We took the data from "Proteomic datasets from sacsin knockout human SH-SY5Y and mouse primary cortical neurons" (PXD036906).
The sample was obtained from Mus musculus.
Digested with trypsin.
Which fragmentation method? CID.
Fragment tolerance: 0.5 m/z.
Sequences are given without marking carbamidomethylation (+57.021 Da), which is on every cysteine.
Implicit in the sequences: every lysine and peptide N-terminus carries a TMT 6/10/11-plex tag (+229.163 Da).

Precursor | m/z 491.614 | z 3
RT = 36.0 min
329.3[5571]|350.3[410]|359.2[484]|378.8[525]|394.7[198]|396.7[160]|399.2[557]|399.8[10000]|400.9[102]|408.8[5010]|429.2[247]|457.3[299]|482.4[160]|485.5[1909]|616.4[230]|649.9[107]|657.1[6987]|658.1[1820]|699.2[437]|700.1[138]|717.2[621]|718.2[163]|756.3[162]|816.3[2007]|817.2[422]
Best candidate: ATTLTVPEQQR
Probability: 90%
PTMs: only the fixed ones
Theoretical neutral mass: 1471.8197 Da
Intensity explained: 90%
Cleavages seen: 4 of 10
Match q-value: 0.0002
From protein: Regulating synaptic membrane exocytosis protein 1 (Rims1, Q99NE5)
Location: 770-780
Observed mass: 1471.820 Da
Order not shown by the fragments: A1-L4, E8-R11
Annotated peaks: y5+ = 657.1, y5++ = 329.3, y6++ +V = 378.8, y7++ +T = 429.2, b4+ = 616.4, b5+ +T = 717.2, b5++ = 359.2, b6+ +V = 816.3, b6++ = 408.8, b7++ +P = 457.3, b5-H2O+ = 699.2, b6-H2O++ = 399.8, y5+ 13C = 658.1, b5-H2O+ 13C = 700.1, b5+ 13C = 718.2, b6+ 13C = 817.2